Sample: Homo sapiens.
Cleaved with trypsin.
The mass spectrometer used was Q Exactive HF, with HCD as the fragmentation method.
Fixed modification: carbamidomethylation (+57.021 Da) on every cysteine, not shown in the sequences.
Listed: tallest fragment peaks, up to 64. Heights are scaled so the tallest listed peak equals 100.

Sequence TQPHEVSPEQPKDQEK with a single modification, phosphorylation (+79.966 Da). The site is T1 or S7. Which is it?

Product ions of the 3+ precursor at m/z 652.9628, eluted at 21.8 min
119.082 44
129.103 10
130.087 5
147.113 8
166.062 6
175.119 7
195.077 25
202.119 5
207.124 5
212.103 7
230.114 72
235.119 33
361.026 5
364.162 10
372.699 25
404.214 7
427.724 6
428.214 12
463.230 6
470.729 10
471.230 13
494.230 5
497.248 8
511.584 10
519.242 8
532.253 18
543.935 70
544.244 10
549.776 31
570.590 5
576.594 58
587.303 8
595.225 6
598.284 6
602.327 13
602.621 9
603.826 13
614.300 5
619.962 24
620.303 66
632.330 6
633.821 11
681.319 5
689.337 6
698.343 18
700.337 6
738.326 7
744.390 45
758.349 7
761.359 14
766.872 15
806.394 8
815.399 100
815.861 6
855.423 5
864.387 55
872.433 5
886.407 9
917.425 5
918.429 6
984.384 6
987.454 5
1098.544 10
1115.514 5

Position of the modification: S7. Written out: TQPHEVS[+79.9663]PEQPKDQEK. When tested against b2 at 230.114, y13²⁺ at 815.861 and y14²⁺ at 864.387, the placement at S7 holds and the placement at T1 does not.

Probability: 0.99
Fragment ions:
* 129.103 = y1-H2O
* 130.087 = y1-NH3
* 147.113 = y1
* 202.119 = a2
* 207.124 = int. PH-CO
* 212.103 = b2-H2O
* 230.114 = b2
* 235.119 = int. PH
* 364.162 = int. PHE
* 372.699 = y6²⁺
* 404.214 = y3
* 427.724 = y7-H2O²⁺
* 428.214 = y7-NH3²⁺
* 463.230 = int. PHEV
* 494.230 = b9-H3PO4²⁺
* 519.242 = y4
* 544.244 = y13³⁺
* 549.776 = y9²⁺
* 576.594 = y14³⁺
* 598.284 = int. PKDQE
* 620.303 = parent-H3PO4³⁺
* 633.821 = y11-H3PO4²⁺
* 698.343 = y12-H3PO4²⁺
* 738.326 = y12-H2O²⁺
* 744.390 = y6
* 761.359 = b7-H3PO4
* 766.872 = y13-H3PO4²⁺
* 815.399 = y14-H3PO4²⁺
* 815.861 = y13²⁺
* 855.423 = y7-NH3
* 864.387 = y14²⁺
* 987.454 = b9-H3PO4
* 1098.544 = y9
* 1115.514 = b10-H3PO4